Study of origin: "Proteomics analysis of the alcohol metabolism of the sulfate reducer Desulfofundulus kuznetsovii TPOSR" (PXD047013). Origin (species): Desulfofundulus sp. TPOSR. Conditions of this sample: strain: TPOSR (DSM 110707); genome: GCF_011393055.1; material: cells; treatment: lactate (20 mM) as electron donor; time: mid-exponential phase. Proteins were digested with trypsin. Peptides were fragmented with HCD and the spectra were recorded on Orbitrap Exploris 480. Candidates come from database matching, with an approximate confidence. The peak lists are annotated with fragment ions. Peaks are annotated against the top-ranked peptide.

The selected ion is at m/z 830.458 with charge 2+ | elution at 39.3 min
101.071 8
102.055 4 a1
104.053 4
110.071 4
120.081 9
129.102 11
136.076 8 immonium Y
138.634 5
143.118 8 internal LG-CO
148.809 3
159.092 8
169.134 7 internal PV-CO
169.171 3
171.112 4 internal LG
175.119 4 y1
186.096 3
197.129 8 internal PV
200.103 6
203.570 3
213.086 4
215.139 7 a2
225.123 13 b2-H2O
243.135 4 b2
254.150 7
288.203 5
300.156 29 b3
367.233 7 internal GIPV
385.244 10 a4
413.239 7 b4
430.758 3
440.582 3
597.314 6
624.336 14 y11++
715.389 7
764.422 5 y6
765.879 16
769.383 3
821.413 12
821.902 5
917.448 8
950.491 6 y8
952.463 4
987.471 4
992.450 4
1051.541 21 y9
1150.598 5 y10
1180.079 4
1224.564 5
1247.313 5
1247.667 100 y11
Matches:
1. ELGIPVTGELELAYR | 99%
Modifications: none; Formula: C75H122N18O24; Intensity explained: 61%; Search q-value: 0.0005